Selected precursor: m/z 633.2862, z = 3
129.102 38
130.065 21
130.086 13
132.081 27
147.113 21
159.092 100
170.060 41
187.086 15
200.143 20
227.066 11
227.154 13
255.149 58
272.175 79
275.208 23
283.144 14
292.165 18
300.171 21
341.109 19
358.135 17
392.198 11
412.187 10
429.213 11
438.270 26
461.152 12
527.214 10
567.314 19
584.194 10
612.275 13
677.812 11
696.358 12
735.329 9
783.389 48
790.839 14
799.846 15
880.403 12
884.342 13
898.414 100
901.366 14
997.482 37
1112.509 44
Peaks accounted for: {"y1 +K": 147.113, "y2 +K": 275.208, "y3 +Y": 438.270, "y4 +E": 567.314, "y5 +E": 696.358, "y6 +S": 783.389, "y6 2+": 392.198, "y7 +D": 898.414, "y8 +V": 997.482, "y9 +D": 1112.509, "y11 2+ +NQ": 677.812, "y12 2+ +D": 735.329, "y13 2+ +E": 799.846, "b2 +WL": 300.171, "b3 +E": 429.213, "b7": 901.366, "y1-H2O": 129.102, "y1-NH3": 130.086, "y7-H2O": 880.403, "y10-NH3 2+": 612.275, "y13-H2O 2+": 790.839, "b7-NH3": 884.342, "a2": 272.175, "YK internal": 292.165, "DNQ internal": 358.135, "DSEE internal": 461.152, "immonium W": 159.092}
Matches:
1) WLEDNQDVDSEEYKK	99%
Modifications: none
Chemical formula: C82H120N20O32
Calculated mass: 1896.8378 Da
Backbone bonds with an ion: 12 of 14
Observed mass: 1896.837 Da
Order not fixed by the main ion series: W1-L2, N5-Q6

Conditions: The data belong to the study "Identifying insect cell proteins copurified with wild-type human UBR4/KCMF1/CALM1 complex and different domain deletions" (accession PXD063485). Taxonomy: Trichoplusia ni. Sample conditions: strain: High Five cells; material: purified recombinant human UBR4/KCMF1/CALM1 complex with copurified insect proteins; extract: HisTrap affinity and size-exclusion purification. Protein digestion was performed with trypsin. Fragmentation: HCD; instrument: Orbitrap Exploris 480.